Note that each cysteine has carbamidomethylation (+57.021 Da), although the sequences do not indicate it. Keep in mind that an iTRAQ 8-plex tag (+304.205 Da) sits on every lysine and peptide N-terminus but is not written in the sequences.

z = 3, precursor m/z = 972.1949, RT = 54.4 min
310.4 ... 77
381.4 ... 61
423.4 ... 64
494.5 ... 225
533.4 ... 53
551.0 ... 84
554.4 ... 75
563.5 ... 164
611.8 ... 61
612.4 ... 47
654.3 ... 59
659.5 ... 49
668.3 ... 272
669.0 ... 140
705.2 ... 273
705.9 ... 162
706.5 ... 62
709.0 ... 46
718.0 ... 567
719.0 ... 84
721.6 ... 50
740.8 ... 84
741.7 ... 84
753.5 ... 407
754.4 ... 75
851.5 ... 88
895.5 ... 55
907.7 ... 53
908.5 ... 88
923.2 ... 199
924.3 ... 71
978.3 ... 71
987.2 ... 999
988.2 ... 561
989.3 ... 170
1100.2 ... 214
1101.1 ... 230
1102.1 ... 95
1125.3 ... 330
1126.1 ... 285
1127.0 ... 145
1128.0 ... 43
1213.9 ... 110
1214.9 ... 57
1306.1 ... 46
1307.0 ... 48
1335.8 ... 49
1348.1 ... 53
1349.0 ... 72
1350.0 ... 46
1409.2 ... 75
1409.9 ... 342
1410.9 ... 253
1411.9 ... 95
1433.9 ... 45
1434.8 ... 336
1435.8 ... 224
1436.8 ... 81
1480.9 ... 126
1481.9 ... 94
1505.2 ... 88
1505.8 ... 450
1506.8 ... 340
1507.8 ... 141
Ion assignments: [(381.4, "y(3)++"), (987.2, "y(5)"), (494.5, "y(5)++"), (551.0, "y(6)++"), (1213.9, "y(7)"), (1409.9, "y(9)"), (1480.9, "y(10)"), (740.8, "y(10)++"), (895.5, "y(13)++"), (533.4, "b(2)"), (563.5, "b(7)++"), (1335.8, "b(9)"), (1434.8, "b(10)"), (718.0, "b(10)++"), (1505.8, "b(11)"), (753.5, "b(11)++"), (851.5, "b(13)++"), (908.5, "b(14)++"), (709.0, "b(10)-H2O++"), (988.2, "y(5) M+1"), (1214.9, "y(7) M+1"), (1410.9, "y(9) M+1"), (1435.8, "b(10) M+1"), (1481.9, "y(10) M+1"), (1506.8, "b(11) M+1")]
Possible sequences:
#1 EVTDTQM(ox)PLVAPVILPEM(ox)YK, 0.99
Modifications: oxidation on M7 and oxidation on M18
Formula: C117[13C]14H216N28[15N]2O39S2
Monoisotopic mass: 2913.5693 Da
Precursor mass error: -2.2 ppm
Intensity explained: 58%
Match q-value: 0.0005
Protein match: Importin 9 (Ipo9, D4A857)
Position in protein: 176-195
Measured neutral mass: 2913.563 Da
Order not fixed by the main ion series: E1-V2, T3-M7, P8-L9, P12-V13, P16-E17, M18-K20

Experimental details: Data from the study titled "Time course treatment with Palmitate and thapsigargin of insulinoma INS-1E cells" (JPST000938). The sample was prepared from Rattus rattus. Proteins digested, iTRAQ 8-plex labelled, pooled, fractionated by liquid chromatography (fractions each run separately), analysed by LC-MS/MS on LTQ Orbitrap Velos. Enzymatic digestion was performed using trypsin. Acquired on LTQ Orbitrap Velos with CID. Fragment tolerance: 0.5 m/z.